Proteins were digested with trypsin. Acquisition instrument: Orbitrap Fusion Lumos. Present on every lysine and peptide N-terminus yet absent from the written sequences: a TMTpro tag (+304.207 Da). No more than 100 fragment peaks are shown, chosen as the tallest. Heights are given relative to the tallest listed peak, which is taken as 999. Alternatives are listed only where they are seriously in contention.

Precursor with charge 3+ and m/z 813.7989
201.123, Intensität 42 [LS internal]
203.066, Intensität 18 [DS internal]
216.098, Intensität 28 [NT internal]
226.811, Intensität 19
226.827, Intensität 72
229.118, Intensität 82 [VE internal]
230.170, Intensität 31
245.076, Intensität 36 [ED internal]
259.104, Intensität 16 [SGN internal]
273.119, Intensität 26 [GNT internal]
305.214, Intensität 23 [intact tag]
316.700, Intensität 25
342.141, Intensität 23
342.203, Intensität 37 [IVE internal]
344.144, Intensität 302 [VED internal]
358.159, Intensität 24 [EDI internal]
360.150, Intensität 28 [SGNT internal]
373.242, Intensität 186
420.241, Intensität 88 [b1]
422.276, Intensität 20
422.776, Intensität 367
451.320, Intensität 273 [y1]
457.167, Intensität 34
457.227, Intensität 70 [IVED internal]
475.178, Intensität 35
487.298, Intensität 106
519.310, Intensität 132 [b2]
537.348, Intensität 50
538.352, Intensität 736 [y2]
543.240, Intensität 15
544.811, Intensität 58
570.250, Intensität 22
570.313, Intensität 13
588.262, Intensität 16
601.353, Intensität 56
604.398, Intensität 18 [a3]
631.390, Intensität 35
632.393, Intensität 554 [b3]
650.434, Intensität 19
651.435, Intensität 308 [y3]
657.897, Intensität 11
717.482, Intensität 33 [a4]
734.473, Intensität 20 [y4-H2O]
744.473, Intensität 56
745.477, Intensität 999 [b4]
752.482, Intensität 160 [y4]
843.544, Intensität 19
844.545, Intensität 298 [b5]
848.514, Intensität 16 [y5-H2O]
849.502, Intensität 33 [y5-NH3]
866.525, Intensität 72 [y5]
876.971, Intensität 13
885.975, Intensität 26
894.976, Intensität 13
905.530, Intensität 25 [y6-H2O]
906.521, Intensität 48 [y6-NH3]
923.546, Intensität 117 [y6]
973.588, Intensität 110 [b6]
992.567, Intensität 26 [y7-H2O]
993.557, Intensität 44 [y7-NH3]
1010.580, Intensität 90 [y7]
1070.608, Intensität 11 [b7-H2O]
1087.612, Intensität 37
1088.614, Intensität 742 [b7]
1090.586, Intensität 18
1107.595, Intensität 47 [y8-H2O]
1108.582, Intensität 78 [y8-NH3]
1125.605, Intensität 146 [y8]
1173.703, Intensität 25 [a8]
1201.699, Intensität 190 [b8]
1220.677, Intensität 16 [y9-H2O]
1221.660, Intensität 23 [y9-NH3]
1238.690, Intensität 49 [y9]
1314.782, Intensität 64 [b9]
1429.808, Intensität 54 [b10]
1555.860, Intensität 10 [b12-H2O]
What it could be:
  DVLIVEDIIDSGNTLSK (0.99)
Mods: only the fixed ones | Formula: C95[13C]14H185N21[15N]4O36 | Backbone bonds with an ion: 16 of 16 | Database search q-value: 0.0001 | Precursor neutral mass: 2438.375 Da | Stretches of unproven order: none